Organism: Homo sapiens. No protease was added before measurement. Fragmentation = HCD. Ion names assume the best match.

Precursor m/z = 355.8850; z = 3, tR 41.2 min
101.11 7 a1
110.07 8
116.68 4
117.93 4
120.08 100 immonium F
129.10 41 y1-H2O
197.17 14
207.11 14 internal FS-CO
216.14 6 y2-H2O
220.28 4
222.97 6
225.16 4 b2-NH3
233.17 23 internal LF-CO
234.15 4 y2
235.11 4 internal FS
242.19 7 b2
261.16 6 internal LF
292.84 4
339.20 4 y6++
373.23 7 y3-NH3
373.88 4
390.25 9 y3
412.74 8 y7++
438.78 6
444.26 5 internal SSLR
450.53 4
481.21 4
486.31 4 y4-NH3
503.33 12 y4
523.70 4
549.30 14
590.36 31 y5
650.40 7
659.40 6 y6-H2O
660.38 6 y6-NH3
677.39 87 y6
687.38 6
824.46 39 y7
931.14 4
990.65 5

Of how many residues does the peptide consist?
Its length is 9 residues.

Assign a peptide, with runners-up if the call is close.
KLFSSLRSK
Est. probability: 0.99

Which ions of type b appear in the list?
b2.

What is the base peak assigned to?
The signal at m/z 120.08 corresponds to immonium F, namely the immonium ion of phenylalanine.

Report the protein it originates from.
ATP-binding cassette sub-family C member 4 (ABCC4, O15439), residues 256 to 264.